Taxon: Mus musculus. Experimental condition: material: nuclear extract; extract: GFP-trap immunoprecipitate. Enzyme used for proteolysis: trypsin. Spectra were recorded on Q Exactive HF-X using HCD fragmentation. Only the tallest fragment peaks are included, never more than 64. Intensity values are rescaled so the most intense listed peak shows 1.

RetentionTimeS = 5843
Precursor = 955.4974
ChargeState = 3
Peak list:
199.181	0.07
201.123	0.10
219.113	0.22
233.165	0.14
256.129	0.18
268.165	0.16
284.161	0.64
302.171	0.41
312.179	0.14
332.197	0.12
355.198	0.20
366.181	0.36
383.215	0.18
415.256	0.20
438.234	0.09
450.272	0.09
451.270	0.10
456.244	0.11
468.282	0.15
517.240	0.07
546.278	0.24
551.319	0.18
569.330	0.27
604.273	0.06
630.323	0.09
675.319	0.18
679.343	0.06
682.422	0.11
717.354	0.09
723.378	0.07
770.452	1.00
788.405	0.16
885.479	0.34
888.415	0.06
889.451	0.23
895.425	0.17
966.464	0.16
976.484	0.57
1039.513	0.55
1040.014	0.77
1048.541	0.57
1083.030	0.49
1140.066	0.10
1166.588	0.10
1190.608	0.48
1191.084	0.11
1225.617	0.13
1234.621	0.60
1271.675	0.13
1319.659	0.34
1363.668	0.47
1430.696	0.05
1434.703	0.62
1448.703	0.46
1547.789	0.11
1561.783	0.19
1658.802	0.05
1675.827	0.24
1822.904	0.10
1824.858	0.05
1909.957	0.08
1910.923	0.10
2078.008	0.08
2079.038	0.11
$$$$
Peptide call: TSIIATISPASFNLEETLSTLEYAHR
Match probability: 0.99
Other possibilities: none
Modifications: none
Monoisotopic mass: 2863.4604 Da
Precursor mass error: +3.5 ppm
Taxon: Mus musculus
Order not fixed by the main ion series: T1-I3, A5-I7, P9-S11, T17-L18, H25-R26
Ions assigned: 201.123: internal SI, 256.129: internal SPA, 284.161: b3-H2O, 302.171: b3, 312.179: y2, 383.215: y3, 415.256: b4, 468.282: b5-H2O, 517.240: internal PASFN, 546.278: y4, 569.330: b6-H2O, 630.323: internal PASFNL, 675.319: y5, 788.405: y6, 889.451: y7, 976.484: y8, 1039.513: y18^2, 1040.014: y18^2 M+1, 1083.030: y19^2, 1190.608: y10, 1225.617: y22^2, 1319.659: y11, 1430.696: y12-H2O, 1448.703: y12, 1561.783: y13, 1658.802: y14-NH3, 1675.827: y14, 1822.904: y15, 2078.008: y18